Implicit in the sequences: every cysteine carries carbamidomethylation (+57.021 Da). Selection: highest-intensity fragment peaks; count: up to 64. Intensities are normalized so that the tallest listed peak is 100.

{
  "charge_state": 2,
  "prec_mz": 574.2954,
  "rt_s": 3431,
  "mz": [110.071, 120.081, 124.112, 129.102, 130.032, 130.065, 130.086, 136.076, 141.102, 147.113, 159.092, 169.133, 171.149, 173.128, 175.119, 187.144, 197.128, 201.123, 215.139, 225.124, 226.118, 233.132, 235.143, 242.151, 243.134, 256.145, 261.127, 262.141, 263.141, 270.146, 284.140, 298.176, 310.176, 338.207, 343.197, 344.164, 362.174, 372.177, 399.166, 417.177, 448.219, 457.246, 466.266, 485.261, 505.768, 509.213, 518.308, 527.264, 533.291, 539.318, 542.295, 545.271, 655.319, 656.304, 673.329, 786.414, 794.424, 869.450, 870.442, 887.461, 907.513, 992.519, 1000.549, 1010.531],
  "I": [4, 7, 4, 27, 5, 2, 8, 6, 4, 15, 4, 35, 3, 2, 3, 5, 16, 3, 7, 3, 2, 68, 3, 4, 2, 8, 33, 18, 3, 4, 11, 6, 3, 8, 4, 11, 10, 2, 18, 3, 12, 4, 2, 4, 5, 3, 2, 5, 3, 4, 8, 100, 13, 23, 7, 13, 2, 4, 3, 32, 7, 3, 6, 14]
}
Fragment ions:
147.113  y1 +K
262.141  y2 +D
448.219  y3 +W
545.271  y4 +P
673.329  y5 +Q
786.414  y6 +I
887.461  y7 +T
1000.549  y8 +L
261.127  b2 +M[+15.9949]L
362.174  b3 +T
129.102  y1-18
130.086  y1-17
527.264  y4-18
655.319  y5-18
656.304  y5-17
869.450  y7-18
870.442  y7-17
197.128  b2-64
298.176  b3-64
344.164  b3-18
457.246  b4-18
539.318  b5-64
233.132  a2
542.295  prec-64^2
187.144  int LT-28
215.139  int LT
226.118  int QP
242.151  int IQ
256.145  int PW-28
284.140  int PW
343.197  int TIQ
399.166  int PWD
159.092  imm W
Potential peptides:
* M[+15.9949]LTIQPWDK | uncertain
* M[+15.9949]ITIQPWDK | uncertain

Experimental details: The digestion used trypsin. Acquired on Orbitrap Exploris 480 with HCD.